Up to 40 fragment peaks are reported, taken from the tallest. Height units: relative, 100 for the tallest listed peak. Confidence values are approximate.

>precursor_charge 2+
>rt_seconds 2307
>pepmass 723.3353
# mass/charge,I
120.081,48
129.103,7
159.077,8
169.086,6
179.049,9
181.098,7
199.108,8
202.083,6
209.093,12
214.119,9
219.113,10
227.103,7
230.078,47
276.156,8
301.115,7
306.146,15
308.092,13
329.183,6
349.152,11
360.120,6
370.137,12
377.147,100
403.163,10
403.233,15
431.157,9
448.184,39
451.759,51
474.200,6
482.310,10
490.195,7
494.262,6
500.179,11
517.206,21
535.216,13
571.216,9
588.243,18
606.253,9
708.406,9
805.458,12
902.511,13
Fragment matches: 214.119 (b2)
Leading candidate: VNEGADGGQSVYHI
How sure: weak

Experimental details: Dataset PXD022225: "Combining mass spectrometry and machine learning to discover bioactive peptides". The analysed material came from Mus musculus. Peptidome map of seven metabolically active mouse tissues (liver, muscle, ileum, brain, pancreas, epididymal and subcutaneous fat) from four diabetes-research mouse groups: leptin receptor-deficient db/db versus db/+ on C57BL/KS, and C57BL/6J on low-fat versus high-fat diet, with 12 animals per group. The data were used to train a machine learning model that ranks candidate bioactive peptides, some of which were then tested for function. Sample conditions: material: brain; strain: C57BL/KS; genotype: Lepr db/+; health: lean control; time: age 15 weeks. Was there a digestion step? No, the peptides were measured without protease treatment. The experiment used HCD for fragmentation.